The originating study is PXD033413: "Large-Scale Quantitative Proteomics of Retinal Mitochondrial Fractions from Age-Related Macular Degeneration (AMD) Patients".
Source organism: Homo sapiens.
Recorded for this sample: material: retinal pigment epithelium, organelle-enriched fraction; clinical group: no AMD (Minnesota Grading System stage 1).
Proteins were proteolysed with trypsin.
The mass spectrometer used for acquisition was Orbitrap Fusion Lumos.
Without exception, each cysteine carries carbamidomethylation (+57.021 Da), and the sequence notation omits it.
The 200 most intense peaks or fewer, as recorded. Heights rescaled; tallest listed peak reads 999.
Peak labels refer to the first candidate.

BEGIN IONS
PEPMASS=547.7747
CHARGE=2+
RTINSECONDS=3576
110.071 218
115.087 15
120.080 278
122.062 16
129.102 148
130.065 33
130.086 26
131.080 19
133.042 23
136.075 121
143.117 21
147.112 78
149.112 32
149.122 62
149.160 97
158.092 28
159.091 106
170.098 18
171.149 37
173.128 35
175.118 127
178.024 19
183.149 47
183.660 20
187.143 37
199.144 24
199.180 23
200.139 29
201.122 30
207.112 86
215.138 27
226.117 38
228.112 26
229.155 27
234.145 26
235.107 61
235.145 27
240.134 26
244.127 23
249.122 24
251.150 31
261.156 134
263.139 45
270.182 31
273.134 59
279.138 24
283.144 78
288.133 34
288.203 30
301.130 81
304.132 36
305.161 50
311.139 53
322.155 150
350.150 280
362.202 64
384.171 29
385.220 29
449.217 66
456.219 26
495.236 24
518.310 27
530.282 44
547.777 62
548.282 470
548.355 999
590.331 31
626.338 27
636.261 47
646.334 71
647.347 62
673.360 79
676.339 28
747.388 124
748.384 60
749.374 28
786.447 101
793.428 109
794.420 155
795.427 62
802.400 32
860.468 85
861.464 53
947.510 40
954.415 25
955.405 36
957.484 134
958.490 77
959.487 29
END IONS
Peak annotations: H immonium 110.071, F immonium 120.080, Y immonium 136.075, y(1)-17 158.092, y(1) 175.118, a(2) 273.134, b(2) 301.130, y(4) 518.310, parent(2+) 547.777, y(5) 647.347, y(6) 794.420, y(6) isotope 795.427, y(7) 957.484, y(7) isotope 958.490, y(7) 2nd isotope 959.487
Potential peptides:
  HYFEVLMR (98%)
Formula: C51H75N13O12S; Calculated mass: 1093.5379 Da; Precursor mass error: -2.8 ppm; Intensity explained: 23%; Cleavages seen: 5 of 7; Source protein: Spatacsin (SPG11, Q96JI7); Protein positions: 2183-2190; Taxon: Homo sapiens; Neutral mass: 1093.535 Da